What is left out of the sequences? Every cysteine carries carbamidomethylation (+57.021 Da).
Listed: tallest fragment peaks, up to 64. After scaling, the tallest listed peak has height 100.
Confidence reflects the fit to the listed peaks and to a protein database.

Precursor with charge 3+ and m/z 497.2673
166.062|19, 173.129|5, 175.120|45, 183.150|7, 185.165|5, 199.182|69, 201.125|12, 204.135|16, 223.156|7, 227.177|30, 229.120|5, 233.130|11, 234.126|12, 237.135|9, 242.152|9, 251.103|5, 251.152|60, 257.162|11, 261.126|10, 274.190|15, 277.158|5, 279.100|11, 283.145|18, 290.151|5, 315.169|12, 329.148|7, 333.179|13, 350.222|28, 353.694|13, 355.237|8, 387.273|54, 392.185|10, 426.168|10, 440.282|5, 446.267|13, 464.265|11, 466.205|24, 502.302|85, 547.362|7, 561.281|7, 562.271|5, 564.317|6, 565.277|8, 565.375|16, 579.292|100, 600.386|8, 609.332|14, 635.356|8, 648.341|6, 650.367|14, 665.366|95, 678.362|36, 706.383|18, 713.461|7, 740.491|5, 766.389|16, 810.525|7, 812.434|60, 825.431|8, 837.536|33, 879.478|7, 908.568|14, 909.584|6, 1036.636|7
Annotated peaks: {"y1 +R": 175.120, "y2 +V": 274.190, "y3 +L": 387.273, "y4 +D": 502.302, "y5 +Y": 665.366, "y6 +F": 812.434, "b2 +IH": 251.152, "b3 +V": 350.222, "b4 +N": 464.265, "b5 +D": 579.292, "b5^2": 290.151, "b6 +V": 678.362, "b7 +F": 825.431, "y2-NH3": 257.162, "y5-NH3": 648.341, "b5-H2O": 561.281, "b5-NH3": 562.271, "a2": 223.156, "a6": 650.367, "int. DL-CO": 201.125, "int. DL": 229.120, "int. HV": 237.135, "int. YD-CO": 251.103, "int. YD": 279.100, "int. VND": 329.148, "int. YDL": 392.185, "int. FYD": 426.168, "int. HVND": 466.205}
Peptide matches:
- IHVNDVFYDLVR, probability 0.99
Modifications: none; Molecular formula: C69H104N18O19; Theoretical neutral mass: 1488.7725 Da; Explained intensity: 61%; Organism: Bombyx mori

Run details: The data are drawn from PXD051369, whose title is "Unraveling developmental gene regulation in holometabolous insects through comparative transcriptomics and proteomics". The sample was sourced from Bombyx mori. Peptides were produced with trypsin as the protease. Recorded with HCD fragmentation (instrument: Orbitrap Exploris 480).